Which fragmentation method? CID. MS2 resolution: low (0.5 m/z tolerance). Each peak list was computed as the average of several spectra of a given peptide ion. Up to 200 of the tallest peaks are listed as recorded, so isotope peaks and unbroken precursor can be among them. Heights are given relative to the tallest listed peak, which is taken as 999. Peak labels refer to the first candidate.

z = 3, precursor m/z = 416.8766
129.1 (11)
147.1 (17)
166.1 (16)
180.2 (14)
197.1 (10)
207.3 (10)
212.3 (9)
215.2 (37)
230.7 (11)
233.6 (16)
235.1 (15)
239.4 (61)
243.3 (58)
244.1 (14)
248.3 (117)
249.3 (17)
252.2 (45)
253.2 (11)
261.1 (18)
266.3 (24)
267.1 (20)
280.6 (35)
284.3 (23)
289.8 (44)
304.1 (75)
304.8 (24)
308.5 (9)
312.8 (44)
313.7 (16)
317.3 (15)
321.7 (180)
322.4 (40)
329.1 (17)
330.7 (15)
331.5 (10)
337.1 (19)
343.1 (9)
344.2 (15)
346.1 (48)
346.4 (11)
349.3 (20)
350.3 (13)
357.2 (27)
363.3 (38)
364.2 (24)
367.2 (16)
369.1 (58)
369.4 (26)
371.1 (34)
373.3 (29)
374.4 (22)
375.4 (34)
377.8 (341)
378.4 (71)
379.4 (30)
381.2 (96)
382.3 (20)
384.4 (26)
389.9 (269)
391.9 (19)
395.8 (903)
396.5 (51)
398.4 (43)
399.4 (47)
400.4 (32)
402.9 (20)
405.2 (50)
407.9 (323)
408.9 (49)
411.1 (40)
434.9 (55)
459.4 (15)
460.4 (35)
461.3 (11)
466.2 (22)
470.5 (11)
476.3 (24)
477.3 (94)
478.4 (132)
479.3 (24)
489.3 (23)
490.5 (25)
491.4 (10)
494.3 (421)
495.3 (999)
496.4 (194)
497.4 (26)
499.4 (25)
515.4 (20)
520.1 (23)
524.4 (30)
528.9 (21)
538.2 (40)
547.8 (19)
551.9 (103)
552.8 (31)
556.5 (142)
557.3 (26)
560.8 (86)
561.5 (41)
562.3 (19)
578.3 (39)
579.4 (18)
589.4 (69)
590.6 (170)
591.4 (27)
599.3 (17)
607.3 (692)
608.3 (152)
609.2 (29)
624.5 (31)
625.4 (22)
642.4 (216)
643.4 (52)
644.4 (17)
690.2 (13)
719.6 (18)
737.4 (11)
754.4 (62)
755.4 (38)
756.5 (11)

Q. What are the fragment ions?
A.
mz,ion
252.2,b2
284.3,y2
321.7,y5++
377.8,b6++
381.2,b3
382.3,b3 iso1
476.3,b4-H2O
477.3,y4-H2O or b4-NH3
494.3,b4
495.3,y4
496.4,y4 iso1
551.9,b9++
556.5,y9++
607.3,b5
608.3,b5 iso1
642.4,y5
643.4,y5 iso1
754.4,b6

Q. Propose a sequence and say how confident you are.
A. HNELLM[Oxidation]PNHK (very strong)

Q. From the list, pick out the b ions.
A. b2, b3, b4, b5, b6 and b9.

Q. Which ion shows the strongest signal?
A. Ion: y4. m/z: 495.3. Corresponds to the last 4 residues (PNHK), charge 1+.